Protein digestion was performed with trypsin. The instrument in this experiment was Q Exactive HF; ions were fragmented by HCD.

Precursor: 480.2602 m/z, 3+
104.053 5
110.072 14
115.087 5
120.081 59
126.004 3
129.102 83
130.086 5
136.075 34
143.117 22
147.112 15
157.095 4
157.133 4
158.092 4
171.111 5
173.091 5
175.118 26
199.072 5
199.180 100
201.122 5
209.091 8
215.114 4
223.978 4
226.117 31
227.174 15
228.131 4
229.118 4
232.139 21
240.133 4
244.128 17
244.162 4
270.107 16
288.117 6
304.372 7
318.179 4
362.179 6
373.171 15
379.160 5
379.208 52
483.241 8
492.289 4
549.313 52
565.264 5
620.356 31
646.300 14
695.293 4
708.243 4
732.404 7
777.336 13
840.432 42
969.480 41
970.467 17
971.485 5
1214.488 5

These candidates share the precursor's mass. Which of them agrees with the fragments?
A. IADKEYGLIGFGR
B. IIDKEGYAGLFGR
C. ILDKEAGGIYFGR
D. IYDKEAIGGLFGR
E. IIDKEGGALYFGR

The answer is B.

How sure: 0.99
Ions assigned:
imm F	120.081
imm Y	136.075
int GL-CO	143.117
y1-NH3	158.092
int GL	171.111
y1	175.118
a2	199.180
int ID-CO	201.122
y2-NH3	215.114
b2	227.174
int ID	229.118
y2	232.139
int DK	244.128
int GLF	318.179
y3-NH3	362.179
int DKE	373.171
y3	379.208
y4	492.289
y5	549.313
y6	620.356
y8	840.432
y9	969.480